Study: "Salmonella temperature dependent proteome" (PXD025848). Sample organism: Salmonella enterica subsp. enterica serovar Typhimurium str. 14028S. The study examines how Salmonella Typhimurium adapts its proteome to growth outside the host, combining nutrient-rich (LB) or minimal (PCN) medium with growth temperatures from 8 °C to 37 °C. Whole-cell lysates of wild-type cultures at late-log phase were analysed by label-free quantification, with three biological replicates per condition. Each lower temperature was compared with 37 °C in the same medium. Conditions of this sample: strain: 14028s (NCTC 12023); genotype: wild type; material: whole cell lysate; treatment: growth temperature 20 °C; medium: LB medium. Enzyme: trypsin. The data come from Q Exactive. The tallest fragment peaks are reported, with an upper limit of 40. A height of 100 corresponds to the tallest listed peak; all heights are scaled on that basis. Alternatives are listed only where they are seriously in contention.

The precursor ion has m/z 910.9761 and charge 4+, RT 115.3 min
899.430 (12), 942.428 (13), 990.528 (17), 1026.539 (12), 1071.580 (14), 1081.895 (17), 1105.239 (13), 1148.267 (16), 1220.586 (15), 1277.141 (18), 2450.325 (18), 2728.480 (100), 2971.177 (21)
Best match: LSQAFQSHLEETQGQIERIDQIVESESGIKLK [60%]
Peak identities: y9 990.528, y19++ 1071.580, b8 899.430